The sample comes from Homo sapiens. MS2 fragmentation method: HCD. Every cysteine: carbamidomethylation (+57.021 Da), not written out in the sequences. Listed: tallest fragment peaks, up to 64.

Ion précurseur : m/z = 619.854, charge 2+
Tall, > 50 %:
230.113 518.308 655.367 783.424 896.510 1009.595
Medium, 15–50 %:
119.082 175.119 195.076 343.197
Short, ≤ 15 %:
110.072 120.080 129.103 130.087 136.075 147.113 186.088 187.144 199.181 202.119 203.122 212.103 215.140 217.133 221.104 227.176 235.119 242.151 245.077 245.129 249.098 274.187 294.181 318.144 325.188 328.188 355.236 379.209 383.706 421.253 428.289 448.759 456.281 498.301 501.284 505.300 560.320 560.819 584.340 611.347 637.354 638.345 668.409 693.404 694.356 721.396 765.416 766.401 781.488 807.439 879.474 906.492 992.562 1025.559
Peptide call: TQLLQHPFVR [0.99]
PTMs: none
Formula: C57H91N17O14
Calculated mass: 1237.6931 Da
Bond coverage: 8 of 9
Organism: Homo sapiens
Residues whose order the peaks leave open: T1-Q2
Matched peaks:
230.113 b2
518.308 y4
655.367 y5
1009.595 y8
783.424 y6
896.510 y7
343.197 b3
175.119 y1
110.072 immonium H
505.300 y8^2
766.401 y6-NH3
456.281 b4
120.080 immonium F
560.819 y9-NH3^2
212.103 b2-H2O
501.284 y4-NH3
421.253 y3
355.236 int. QLL
448.759 y7^2
199.181 int. LL-CO
245.129 int. PF
325.188 b3-H2O
242.151 int. QL
638.345 y5-NH3
992.562 y8-NH3
721.396 b6
202.119 a2
274.187 y2
328.188 y5^2
693.404 a6
379.209 int. LQH
235.119 int. HP
227.176 int. LL
383.706 y6-NH3^2
584.340 b5
428.289 a4
217.133 int. PF-CO